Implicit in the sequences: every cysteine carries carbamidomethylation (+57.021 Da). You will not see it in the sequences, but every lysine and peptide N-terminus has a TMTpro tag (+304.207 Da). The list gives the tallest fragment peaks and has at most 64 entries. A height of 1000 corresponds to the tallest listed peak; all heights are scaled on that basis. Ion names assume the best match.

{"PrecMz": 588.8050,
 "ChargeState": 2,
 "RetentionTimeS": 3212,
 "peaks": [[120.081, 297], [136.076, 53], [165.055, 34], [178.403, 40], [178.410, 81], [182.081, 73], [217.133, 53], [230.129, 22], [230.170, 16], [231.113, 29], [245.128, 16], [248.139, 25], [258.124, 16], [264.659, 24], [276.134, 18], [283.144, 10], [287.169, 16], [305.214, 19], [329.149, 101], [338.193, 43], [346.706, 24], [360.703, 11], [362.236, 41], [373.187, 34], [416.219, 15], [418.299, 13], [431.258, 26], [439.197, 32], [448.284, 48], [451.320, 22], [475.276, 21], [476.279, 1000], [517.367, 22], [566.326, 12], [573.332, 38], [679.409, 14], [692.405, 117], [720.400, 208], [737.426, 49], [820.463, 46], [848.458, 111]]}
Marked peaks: y1 +Y = 182.08, y2 +F = 329.15, b1 +G = 362.24, b2 +N = 476.28, b3 +P = 573.33, b4 +F = 720.40, b5 +Q = 848.46, y3-H2O = 439.20, a2 = 448.28, a4 = 692.41, a5 = 820.46, internal PF-CO = 217.13, internal PF = 245.13, internal FQ-CO = 248.14, internal FQ = 276.13, internal PFQ = 373.19, immonium F = 120.08, immonium Y = 136.08, intact tag = 305.21
ID: GNPFQFY
Conf.: firm, 99%
Mods: only the fixed ones
Calculated monoisotopic mass: 1175.5936 Da
Error: +1.6 ppm
Share of listed intensity explained: 81%
Bonds covered: 6 of 6
Measured neutral mass: 1175.595 Da
Termini: one end was not made by the enzyme
Order taken from the database: none

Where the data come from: The specimen is from Homo sapiens. Protein cleavage by trypsin. Acquired on Orbitrap Fusion Lumos with HCD.